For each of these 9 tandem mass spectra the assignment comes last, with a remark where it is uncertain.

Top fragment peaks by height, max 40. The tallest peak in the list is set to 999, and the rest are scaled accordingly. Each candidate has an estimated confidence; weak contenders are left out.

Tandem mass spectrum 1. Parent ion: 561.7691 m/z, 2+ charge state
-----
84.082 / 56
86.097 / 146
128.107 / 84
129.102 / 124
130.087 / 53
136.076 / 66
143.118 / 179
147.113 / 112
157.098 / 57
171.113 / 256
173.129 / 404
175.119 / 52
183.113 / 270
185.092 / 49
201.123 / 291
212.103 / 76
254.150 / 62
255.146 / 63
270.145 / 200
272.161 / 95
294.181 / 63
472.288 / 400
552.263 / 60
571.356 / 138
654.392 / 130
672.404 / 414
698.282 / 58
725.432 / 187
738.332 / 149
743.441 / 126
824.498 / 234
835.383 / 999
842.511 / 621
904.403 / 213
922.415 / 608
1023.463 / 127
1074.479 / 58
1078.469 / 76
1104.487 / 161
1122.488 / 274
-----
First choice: VTSPGEE(me)FDK
Estimated confidence: fair, 65%
Not ruled out: VTSPGEEFD(me)K (speculative, 15%); VTSPGE(me)EFDK (speculative, 5%)
The fragments leave the site open.
Neutral mass: 1121.524 Da
Matched peaks (best match):
- imm(K-NH3), 84.082
- y1-H2O+, 129.102
- y1-NH3+, 130.087
- y1+, 147.113
- internal SP-CO, 157.098
- a2+, 173.129
- b2-H2O+, 183.113
- internal SP, 185.092
- b2+, 201.123
- b3-H2O+, 270.145
- y4+, 552.263
- y6+, 738.332
- y7+, 835.383
- y8-H2O+, 904.403
- y8+, 922.415
- y9+, 1023.463

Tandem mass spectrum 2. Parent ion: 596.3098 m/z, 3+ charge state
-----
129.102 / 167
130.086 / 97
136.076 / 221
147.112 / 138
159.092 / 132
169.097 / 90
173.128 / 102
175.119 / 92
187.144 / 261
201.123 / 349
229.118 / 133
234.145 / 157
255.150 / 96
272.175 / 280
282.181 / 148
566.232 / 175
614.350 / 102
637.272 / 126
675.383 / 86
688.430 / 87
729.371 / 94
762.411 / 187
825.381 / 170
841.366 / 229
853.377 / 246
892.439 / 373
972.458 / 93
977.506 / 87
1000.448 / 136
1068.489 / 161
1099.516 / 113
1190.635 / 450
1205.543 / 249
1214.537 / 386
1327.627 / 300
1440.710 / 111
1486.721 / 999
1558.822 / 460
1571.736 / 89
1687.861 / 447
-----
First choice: LSVPALHNLGFAGSC(cam)SR with an M+1 precursor
Estimated confidence: firm, 99%
Explained intensity: 31%; Bonds covered: 8 of 16; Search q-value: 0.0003; Neutral mass: 1785.908 Da (M+1 peak); Stretches of unproven order: L1-S2, P4-L6, N8-L9, G10-F11, G13-S16
Matched peaks:
- a2+, 173.128
- y1+, 175.119
- b2+, 201.123
- b3-H2O+, 282.181
- y5+, 566.232
- y6+, 637.272
- y8+, 841.366
- y10+, 1068.489
- y11+, 1205.543
- y14+, 1486.721

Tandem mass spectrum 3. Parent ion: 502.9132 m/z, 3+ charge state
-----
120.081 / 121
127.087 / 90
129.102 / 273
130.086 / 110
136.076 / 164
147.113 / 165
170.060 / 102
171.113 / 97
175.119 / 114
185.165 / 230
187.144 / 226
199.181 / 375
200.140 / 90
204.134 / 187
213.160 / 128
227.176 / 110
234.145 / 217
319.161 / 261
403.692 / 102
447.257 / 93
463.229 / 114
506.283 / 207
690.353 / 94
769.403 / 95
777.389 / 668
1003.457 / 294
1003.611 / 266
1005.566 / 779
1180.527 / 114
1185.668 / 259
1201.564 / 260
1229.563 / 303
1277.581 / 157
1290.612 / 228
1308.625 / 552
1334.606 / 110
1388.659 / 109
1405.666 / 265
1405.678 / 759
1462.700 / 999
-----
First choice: TPASHVAVFVPESK plus a calcium ion in place of two protons (+37.947 Da), site not determined
Estimated confidence: tentative, 40%
Neutral mass: 1505.718 Da
Matched peaks:
- imm(F), 120.081
- y1-H2O+, 129.102
- y1-NH3+, 130.086
- y1+, 147.113
- a2+, 171.113
- y2+, 234.145
- y12-H2O+, 1290.612
- y12+, 1308.625
- y13-NH3+, 1388.659
- y13+, 1405.678

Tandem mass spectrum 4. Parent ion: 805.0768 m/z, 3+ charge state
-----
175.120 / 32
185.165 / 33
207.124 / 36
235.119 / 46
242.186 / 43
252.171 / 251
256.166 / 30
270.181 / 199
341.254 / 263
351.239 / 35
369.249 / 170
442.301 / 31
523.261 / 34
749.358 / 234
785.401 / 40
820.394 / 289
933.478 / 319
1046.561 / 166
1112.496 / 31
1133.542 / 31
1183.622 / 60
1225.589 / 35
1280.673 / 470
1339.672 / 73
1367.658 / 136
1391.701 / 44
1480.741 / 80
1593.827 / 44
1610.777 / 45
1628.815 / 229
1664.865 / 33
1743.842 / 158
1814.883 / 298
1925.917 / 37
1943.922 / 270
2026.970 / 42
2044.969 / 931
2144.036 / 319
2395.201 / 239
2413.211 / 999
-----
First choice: (fo)-KLVTEADGYQPHLIAPEQGYR
Estimated confidence: good, 90%
Explained intensity: 92%; Bonds covered: 14 of 20; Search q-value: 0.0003; Neutral mass: 2412.209 Da; Stretches of unproven order: K1-L2, G8-Q10, P16-E17, Q18-Y20
Matched peaks:
- y1+, 175.120
- internal PH-CO, 207.124
- internal PH, 235.119
- a2+, 242.186
- b2-H2O+, 252.171
- b2+, 270.181
- a3+, 341.254
- b3-H2O+, 351.239
- b3+, 369.249
- y4+, 523.261
- y6+, 749.358
- b7+, 785.401
- y7+, 820.394
- y8+, 933.478
- y9+, 1046.561
- b10+, 1133.542
- y10+, 1183.622
- y11+, 1280.673
- b12+, 1367.658
- y12-NH3+, 1391.701
- b13+, 1480.741
- b14+, 1593.827
- y14+, 1628.815
- b15+, 1664.865
- y15+, 1743.842
- y16+, 1814.883
- y17-H2O+, 1925.917
- y17+, 1943.922
- y18-H2O+, 2026.970
- y18+, 2044.969
- y19+, 2144.036
- prec+, 2413.211

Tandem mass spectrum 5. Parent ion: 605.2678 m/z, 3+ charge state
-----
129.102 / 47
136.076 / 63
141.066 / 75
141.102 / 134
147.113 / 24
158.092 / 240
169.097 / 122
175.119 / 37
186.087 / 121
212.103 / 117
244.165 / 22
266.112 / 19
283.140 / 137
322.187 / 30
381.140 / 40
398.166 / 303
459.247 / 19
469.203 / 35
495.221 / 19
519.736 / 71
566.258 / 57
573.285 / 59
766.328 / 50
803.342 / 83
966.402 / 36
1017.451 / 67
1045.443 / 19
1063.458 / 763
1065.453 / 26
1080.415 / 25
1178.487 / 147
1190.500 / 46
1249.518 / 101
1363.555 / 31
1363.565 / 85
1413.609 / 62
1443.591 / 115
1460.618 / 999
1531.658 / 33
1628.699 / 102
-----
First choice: NAPAPNADPYS(fo)DNHFR
Estimated confidence: good, 90%
Explained intensity: 88%; Bonds covered: 13 of 15; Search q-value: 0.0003; Protein: Phragmoplastin DRP1C (DRP1C, Q8LF21); Position in protein: 509-524; Organism: Arabidopsis thaliana; Neutral mass: 1812.782 Da; Stretches of unproven order: N1-A2, S11-D12
Matched peaks:
- imm(Y), 136.076
- internal AP-CO, 141.102
- a2+, 158.092
- internal AP, 169.097
- y1+, 175.119
- b2+, 186.087
- internal PN, 212.103
- b3-NH3+, 266.112
- b3+, 283.140
- y2+, 322.187
- internal PNAD, 398.166
- y3+, 459.247
- internal PNADP, 495.221
- internal PAPNAD, 566.258
- y4+, 573.285
- y13++, 766.328
- y6+, 803.342
- y7+, 966.402
- y8-H2O+, 1045.443
- y8+, 1063.458
- y9+, 1178.487
- y10+, 1249.518
- y11+, 1363.565
- y12-NH3+, 1443.591
- y12+, 1460.618
- y13+, 1531.658
- y14+, 1628.699

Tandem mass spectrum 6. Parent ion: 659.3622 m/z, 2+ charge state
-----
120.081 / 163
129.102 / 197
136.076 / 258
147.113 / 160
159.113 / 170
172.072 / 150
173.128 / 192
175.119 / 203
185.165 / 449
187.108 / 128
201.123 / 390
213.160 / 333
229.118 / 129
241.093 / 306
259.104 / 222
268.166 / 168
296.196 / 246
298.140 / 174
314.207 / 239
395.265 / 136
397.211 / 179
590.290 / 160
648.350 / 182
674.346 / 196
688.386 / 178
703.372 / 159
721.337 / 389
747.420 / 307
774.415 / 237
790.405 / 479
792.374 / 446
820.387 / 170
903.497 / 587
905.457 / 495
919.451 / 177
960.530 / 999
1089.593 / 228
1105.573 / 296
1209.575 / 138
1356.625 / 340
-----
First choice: VLTVLAGEDVSSK
Estimated confidence: good, 90%
Explained intensity: 31%; Bonds covered: 6 of 12; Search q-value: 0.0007; Neutral mass: 1316.710 Da; Stretches of unproven order: V1-L2, G7-S12
Matched peaks:
- y1-H2O+, 129.102
- y1+, 147.113
- a2+, 185.165
- b2+, 213.160
- b3-H2O+, 296.196
- b3+, 314.207
- b4-H2O+, 395.265
- y7+, 721.337
- y8+, 792.374
- y9+, 905.457
- y11+, 1105.573

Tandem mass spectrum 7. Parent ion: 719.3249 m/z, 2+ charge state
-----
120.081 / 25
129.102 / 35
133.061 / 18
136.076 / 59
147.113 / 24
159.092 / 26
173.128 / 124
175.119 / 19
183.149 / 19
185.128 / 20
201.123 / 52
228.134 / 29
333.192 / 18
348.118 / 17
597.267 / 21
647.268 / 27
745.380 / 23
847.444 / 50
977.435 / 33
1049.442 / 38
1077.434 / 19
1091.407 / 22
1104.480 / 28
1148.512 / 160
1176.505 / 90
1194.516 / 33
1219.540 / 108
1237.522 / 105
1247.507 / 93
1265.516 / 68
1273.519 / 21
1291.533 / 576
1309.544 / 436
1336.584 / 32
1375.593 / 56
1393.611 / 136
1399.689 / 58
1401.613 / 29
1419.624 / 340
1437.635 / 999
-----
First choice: not identified
Neutral mass: 1436.635 Da

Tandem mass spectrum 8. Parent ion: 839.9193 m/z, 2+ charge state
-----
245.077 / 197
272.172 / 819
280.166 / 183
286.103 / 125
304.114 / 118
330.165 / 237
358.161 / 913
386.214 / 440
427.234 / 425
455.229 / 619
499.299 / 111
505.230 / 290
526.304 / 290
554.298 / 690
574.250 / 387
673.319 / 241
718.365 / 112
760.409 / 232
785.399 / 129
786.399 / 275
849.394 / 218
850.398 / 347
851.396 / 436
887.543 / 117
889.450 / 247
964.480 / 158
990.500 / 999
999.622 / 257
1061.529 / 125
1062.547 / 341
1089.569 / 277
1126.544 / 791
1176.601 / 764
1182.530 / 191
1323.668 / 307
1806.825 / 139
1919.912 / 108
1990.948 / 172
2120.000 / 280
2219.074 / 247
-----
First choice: none found
Neutral mass: 1677.824 Da

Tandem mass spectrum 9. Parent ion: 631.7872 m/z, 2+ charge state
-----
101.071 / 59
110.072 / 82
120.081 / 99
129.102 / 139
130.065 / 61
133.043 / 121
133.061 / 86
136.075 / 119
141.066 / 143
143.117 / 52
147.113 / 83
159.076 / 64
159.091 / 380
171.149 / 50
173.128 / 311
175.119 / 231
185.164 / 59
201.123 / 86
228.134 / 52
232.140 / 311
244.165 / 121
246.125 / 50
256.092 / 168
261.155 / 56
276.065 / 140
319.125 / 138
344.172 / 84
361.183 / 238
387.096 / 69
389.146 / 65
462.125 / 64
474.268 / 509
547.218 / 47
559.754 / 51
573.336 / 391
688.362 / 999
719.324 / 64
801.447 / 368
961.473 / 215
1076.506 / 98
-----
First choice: (fo)-GTDC(cam)LDVLEGR
Estimated confidence: fair, 80%
Not ruled out: GT(fo)DC(cam)LDVLEGR (speculative, 5%)
The fragments leave the site open.
Protein: Phragmoplastin DRP1C (DRP1C, Q8LF21); Position in protein: 220-230; Organism: Arabidopsis thaliana; Neutral mass: 1261.560 Da
Matched peaks (best match):
- imm(C(cam)), 133.043
- a2+, 159.076
- y1+, 175.119
- y2+, 232.140
- internal DC(cam), 276.065
- y3+, 361.183
- internal DC(cam)L, 389.146
- b4+, 462.125
- y4+, 474.268
- y5+, 573.336
- y6+, 688.362
- y7+, 801.447
- y8+, 961.473
- y9+, 1076.506

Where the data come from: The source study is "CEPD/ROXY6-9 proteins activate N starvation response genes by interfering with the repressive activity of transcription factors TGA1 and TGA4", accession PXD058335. The sample derives from Arabidopsis thaliana. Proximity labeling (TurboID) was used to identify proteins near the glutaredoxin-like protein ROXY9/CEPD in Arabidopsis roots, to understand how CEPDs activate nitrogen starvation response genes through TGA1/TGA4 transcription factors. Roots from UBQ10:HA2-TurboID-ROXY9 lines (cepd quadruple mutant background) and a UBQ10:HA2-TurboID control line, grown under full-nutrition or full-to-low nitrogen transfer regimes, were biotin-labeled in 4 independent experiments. Digest: trypsin. The peptides were measured on Q Exactive HF. Charge deconvolution was applied to those fragments whose charge was readable.